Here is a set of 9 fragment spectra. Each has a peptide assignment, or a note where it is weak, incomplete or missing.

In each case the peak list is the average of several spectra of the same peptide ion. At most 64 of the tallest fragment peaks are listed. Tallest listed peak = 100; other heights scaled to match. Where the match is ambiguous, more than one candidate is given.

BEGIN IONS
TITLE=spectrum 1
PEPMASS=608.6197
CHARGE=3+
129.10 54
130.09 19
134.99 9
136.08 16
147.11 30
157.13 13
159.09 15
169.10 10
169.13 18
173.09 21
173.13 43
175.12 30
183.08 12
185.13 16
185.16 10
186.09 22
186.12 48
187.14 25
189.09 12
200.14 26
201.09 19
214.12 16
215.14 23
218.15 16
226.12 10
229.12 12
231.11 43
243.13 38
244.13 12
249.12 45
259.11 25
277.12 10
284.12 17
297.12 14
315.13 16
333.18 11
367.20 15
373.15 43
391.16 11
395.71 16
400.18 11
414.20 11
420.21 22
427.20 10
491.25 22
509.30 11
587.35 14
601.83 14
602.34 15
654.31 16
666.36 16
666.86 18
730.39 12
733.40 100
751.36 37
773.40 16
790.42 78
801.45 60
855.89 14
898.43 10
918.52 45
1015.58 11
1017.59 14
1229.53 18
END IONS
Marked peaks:
147.11	y1 +K
333.18	y3 +GE
420.21	y4 +S
491.25	y5 +A
654.31	y6 +Y
751.36	y7 +P
898.43	y8 +F
1229.53	y11 +TDD
855.89	y16++
129.10	y1-H2O
130.09	y1-NH3
173.13	a2
136.08	immonium Y
Best hit: ISLSGHTDDFPYASGEK, almost certain, 99%
Chemical formula: C80H118N20O29

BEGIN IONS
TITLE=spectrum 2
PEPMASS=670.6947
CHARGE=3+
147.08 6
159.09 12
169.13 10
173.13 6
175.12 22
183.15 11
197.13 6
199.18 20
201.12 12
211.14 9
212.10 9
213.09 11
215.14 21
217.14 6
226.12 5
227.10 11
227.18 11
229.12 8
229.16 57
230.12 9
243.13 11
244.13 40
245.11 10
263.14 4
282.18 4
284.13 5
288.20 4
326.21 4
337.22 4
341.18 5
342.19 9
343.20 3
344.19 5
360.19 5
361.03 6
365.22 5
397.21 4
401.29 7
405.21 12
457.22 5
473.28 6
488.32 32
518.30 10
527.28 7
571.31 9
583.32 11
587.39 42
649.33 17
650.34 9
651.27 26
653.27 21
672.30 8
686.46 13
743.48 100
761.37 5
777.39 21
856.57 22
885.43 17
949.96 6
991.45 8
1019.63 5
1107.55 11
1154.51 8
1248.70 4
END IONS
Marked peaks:
175.12	y1 +R
288.20	y2 +I
401.29	y3 +L
488.32	y4 +S
587.39	y5 +V
686.46	y6 +V
743.48	y7 +G
856.57	y8 +L
1019.63	y9 +Y
1248.70	y11 +DN
227.18	b2 +II
991.45	b8
1154.51	b9 +Y
199.18	a2
343.20	int GVVS
159.09	immonium W
Best hit: IIDSWFDNYLGVVSLIR, almost certain, 99%
Chemical formula: C95H144N22O26

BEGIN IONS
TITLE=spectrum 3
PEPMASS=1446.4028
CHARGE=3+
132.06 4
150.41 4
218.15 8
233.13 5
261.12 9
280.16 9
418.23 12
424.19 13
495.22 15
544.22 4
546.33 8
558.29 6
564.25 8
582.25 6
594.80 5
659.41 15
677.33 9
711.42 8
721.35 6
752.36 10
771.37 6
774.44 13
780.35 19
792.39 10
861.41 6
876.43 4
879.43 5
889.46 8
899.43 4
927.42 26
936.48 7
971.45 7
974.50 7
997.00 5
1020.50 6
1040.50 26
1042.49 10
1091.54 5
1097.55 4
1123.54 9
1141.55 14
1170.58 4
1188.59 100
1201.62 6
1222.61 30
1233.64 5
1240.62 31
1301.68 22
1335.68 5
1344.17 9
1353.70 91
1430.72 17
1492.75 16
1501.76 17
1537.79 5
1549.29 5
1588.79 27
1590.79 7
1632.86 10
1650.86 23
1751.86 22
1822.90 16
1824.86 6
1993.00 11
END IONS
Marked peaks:
218.15	y2 +AK
418.23	y4 +AE
546.33	y5 +K
659.41	y6 +L
774.44	y7 +D
889.46	y8 +D
1020.50	y9 +M
1091.54	y10 +A
1188.59	y11 +P
594.80	y11++
1301.68	y12 +L
1430.72	y13 +E
1501.76	y14 +A
1588.79	y15 +S
1751.86	y16 +Y
876.43	y16++
1822.90	y17 +A
1993.00	y19 +GL
997.00	y19++
1344.17	y25++
1492.75	y28++ +PSL
1549.29	y29++ +I
544.22	b5
780.35	b7 +VH
927.42	b8 +F
1040.50	b9 +L
1141.55	b10 +T
1240.62	b11 +V
1353.70	b12 +I
1537.79	b14 +PS
1650.86	b15 +L
1201.62	b22++
1170.58	y11-H2O
1123.54	b10-H2O
1222.61	b11-H2O
1335.68	b12-H2O
1632.86	b15-H2O
752.36	a7
899.43	a8
233.13	int PY-CO
261.12	int PY
424.19	int PYY
495.22	int PYYA
558.29	int PSLPY
582.25	int PYYAS
721.35	int PSLPYY
Best hit: IDDAEVHFLTVIPSLPYYASLGLAYSAELPAMDDLKAEAK, almost certain, 99%
Chemical formula: C199H306N44O62S

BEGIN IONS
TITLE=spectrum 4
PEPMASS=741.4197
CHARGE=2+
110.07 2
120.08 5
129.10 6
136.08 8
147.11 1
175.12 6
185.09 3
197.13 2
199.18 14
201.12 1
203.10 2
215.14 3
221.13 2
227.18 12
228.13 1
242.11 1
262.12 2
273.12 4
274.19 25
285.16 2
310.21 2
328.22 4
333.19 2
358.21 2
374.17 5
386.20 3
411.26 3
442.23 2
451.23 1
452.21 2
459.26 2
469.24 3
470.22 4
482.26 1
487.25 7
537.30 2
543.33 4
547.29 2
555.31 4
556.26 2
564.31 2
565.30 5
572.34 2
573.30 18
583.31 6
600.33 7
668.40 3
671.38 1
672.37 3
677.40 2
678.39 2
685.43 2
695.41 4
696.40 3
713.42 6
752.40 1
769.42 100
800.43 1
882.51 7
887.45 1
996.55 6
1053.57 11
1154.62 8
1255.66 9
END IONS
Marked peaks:
147.11	y1 +K
573.30	y5
1154.62	y11
1255.66	y12 +T
227.18	b2 +II
328.22	b3 +T
129.10	y1-H2O
310.21	b3-H2O
199.18	a2
242.11	int SPG
411.26	int VLPT
Best hit: IITQSPGVLPTNNK, more likely than not, 75% / IITQSGPVLPTNNK, less likely, 15%
These differ by one swap of neighbours.

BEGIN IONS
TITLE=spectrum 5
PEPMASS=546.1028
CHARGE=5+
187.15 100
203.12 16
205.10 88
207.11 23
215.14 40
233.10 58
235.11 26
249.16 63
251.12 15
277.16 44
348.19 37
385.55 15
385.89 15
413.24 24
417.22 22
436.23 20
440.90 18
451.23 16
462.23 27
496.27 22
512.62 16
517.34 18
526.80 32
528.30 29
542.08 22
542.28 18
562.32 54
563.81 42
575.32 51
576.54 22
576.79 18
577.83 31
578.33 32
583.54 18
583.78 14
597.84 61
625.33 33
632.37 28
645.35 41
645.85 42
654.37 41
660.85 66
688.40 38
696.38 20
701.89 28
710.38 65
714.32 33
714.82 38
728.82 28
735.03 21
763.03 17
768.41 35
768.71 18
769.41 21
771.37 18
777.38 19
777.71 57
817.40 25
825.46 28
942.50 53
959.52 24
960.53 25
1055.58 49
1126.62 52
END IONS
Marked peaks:
462.23	y4
575.32	y5 +I
688.40	y6 +I
825.46	y7 +H
413.24	y7++
526.80	y10++ +GGL
562.32	y11++ +A
597.84	y12++ +A
625.33	b10++
417.22	b10+++
660.85	b11++ +A
440.90	b11+++
710.38	b12++ +V
Best hit: IKADWQVRHDAVLAAGGLHIIGTER, highly likely, 90%
Chemical formula: C121H196N38O34

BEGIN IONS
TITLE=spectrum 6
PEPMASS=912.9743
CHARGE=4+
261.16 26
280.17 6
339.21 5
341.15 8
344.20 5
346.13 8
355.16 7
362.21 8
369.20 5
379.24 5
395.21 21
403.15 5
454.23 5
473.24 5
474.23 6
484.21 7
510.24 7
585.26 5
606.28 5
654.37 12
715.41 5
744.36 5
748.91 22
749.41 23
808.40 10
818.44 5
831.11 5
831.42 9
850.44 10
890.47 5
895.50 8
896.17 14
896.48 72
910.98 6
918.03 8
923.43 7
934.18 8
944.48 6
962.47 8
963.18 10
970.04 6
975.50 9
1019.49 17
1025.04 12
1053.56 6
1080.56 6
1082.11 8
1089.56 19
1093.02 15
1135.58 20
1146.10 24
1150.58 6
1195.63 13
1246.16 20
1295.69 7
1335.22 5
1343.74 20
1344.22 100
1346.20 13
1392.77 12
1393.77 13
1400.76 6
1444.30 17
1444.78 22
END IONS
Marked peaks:
395.21	y3 +GYR
510.24	y4 +D
808.40	y7 +LAN
923.43	y8 +D
910.98	y16++
975.50	y17++ +E
1025.04	y18++ +V
1089.56	y19++ +E
1146.10	y20++ +I
1195.63	y21++ +V
1246.16	y22++ +T
831.11	y22+++
1295.69	y23++ +V
1344.22	y24++ +P
896.48	y24+++
1400.76	y25++ +I
934.18	y25+++
963.18	y26+++ +S
1053.56	y29+++ +DGV
261.16	b2 +IF
362.21	b3 +T
606.28	b5 +ED
1080.56	y19-H2O++
1335.22	y24-H2O++
344.20	b3-H2O
473.24	b4-H2O
744.36	b7-H2O
944.48	b9-H2O
346.13	int TED
403.15	int TEDG
Best hit: IFTEDGVSIPVTVIEVEAN[+0.9840]RVTQVKDLANDGYR, almost certain, 98%
Chemical formula: C160H258N42O55

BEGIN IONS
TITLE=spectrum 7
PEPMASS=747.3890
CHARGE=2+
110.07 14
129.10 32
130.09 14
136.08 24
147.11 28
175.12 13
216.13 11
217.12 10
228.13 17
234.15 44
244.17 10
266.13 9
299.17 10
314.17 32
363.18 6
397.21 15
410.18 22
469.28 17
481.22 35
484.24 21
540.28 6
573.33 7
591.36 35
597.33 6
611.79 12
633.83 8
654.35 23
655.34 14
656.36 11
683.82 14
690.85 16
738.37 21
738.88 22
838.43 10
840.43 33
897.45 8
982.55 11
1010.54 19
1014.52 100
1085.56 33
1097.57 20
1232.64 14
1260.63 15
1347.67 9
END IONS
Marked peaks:
147.11	y1 +K
234.15	y2 +S
397.21	y3 +Y
484.24	y4 +S
654.35	y6 +GI
633.83	y12++
690.85	y13++ +N
228.13	b2 +IN
299.17	b3 +A
840.43	b8
897.45	b9 +G
1010.54	b10 +I
1097.57	b11 +S
1260.63	b12 +Y
1347.67	b13 +S
129.10	y1-H2O
130.09	y1-NH3
216.13	y2-H2O
217.12	y2-NH3
540.28	b11-H2O++
982.55	a10
1232.64	a12
738.88	parent-NH3++
136.08	immonium Y
Best hit: INAAARQN[+0.9840]GISYSK, almost certain, 99%
Chemical formula: C63H104N20O22

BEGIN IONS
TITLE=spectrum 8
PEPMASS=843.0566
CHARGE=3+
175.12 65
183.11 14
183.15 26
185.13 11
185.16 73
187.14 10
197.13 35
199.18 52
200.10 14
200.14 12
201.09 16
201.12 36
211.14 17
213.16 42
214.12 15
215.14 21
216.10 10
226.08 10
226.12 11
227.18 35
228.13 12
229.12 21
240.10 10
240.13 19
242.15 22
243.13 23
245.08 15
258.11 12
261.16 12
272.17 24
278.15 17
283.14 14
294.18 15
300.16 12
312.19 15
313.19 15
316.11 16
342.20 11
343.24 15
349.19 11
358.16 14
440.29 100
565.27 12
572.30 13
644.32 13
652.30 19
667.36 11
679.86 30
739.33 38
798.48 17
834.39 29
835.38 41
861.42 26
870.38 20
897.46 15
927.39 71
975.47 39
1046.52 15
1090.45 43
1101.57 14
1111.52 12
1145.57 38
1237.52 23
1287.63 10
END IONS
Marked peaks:
278.15	y2 +MK
349.19	y3 +A
565.27	y5 +ES
652.30	y6 +S
739.33	y7 +S
870.38	y8 +M
927.39	y9 +G
1090.45	y10 +Y
1237.52	y11 +F
213.16	b2 +IV
342.20	b3 +E
1046.52	b9
185.16	a2
358.16	int VEE
Best hit: IVEENGEKFMLFYGMSSESAMK, almost certain, 99%
Chemical formula: C111H171N25O36S3

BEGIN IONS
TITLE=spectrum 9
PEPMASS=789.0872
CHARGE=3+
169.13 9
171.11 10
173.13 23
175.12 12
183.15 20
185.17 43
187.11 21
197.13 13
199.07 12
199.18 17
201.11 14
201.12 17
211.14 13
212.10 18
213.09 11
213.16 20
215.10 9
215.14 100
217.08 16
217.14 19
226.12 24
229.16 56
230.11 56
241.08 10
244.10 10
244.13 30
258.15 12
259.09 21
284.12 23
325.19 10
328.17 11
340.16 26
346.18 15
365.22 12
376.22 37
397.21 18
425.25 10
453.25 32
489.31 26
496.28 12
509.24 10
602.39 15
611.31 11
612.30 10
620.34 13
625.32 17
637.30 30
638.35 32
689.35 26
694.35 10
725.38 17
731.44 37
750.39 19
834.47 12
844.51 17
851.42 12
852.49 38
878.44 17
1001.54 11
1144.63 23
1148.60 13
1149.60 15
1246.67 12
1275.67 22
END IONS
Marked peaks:
376.22	y3 +TQK
489.31	y4 +I
602.39	y5 +I
731.44	y6 +E
1144.63	y10
1275.67	y11 +M
213.16	b2 +IV
258.15	y2-NH3
750.39	y13-NH3++
185.17	a2
328.17	int PFT-H2O
346.18	int PFT
509.24	int PFTY
637.30	int PFTYQ
Best hit: IVPFTYQLQMGDQIEIITQK, highly likely, 90%
Chemical formula: C108H173N25O32S

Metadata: Taxonomy: Escherichia coli. The fragmentation method was HCD.